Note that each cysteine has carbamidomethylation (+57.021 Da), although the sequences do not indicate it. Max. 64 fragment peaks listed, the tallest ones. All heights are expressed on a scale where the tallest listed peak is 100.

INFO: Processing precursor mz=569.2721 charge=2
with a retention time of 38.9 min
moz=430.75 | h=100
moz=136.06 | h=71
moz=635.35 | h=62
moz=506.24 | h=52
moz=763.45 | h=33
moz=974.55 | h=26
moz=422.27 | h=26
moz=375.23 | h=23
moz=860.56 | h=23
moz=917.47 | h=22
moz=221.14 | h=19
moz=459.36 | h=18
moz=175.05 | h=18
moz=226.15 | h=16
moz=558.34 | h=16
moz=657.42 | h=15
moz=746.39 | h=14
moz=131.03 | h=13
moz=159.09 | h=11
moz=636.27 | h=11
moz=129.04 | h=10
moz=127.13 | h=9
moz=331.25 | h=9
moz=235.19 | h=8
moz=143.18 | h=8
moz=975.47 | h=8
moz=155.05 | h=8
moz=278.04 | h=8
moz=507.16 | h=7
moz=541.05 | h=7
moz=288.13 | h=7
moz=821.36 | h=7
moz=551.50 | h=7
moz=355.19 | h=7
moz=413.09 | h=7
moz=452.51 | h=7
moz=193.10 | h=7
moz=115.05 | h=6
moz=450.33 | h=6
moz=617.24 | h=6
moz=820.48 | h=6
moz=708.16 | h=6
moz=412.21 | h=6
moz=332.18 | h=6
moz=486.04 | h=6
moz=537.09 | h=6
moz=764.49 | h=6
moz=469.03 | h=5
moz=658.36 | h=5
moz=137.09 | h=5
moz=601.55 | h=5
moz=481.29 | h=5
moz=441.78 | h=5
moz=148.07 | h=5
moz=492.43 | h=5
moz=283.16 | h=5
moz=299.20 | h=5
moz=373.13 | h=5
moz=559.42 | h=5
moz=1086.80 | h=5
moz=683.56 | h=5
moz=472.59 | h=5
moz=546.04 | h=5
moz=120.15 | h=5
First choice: YGGPQEMSLR
Probability: 99%
Mods: none
Molecular formula: C48H76N14O16S
Theoretical neutral mass: 1136.5284 Da
Residues the ladder does not order: M7-S8
Interpreted peaks: y7^2 (430.75), y5 (635.35), y4 (506.24), y6 (763.45), y9 (974.55), b4 or y3 (375.23), y7 (860.56), y8 (917.47), b2 (221.14), y8^2 (459.36), y1 (175.05), y6-17 or b7-17 (746.39), y5 iso1 (636.27), y9 iso1 (975.47), b3 (278.04), y4 iso1 (507.16), y2 (288.13), a2 (193.10), y6 iso1 (764.49)

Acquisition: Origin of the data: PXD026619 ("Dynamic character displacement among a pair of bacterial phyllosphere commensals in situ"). The study's record names Rhizobium sp. Leaf68 and Sphingomonas sp. Leaf257. The digest was prepared with trypsin. Acquired on Orbitrap Fusion with HCD. Expect fragment mass errors of up to 0.5 m/z.